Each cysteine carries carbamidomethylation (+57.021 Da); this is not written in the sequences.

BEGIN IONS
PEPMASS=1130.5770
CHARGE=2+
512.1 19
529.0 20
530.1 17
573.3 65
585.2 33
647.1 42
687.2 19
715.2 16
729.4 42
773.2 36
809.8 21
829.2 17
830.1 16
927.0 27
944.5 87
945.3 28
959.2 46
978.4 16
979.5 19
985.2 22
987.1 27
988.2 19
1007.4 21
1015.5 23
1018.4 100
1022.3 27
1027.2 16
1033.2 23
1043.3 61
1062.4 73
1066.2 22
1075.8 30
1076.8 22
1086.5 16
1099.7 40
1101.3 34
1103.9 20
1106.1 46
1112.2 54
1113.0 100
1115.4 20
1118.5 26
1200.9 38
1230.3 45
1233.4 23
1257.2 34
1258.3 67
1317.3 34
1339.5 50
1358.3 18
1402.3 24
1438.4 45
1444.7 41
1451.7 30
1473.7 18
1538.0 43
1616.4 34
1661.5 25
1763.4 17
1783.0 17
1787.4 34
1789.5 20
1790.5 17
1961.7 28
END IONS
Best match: ETGFLNEIVDVVNTGVTPAER
Probability: 99%
Chemical formula: C98H158N26O35; Theoretical neutral mass: 2259.1383 Da; Precursor mass error: +0.5 ppm; Explained intensity: 20%; Bonds covered: 8 of 20; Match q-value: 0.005; From protein: glutamate--cysteine ligase (KP509_24G018300, A0A8T2RSY1); Order taken from the database: F4-D10, N13-T14, G15-V16, T17-R21
Peak assignments:
y5	573.3
y7	729.4
y9	944.5
y10	1043.3
y18^2	987.1
y19^2	1015.5
y20^2	1066.2
b10	1118.5
y14-H2O	1451.7
b7-H2O	773.2

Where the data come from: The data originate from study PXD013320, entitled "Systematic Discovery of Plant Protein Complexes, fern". Species sampled: Ceratopteris richardii. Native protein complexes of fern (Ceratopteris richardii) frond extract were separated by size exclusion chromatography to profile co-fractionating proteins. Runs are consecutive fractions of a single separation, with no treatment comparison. Conditions of this sample: run type: fraction series; material: frond extract; extract: native extract, size exclusion chromatography. Proteolysis was carried out with trypsin. MS/MS acquired on Orbitrap Fusion. Fragment masses are of low resolution, good to about 0.5 m/z.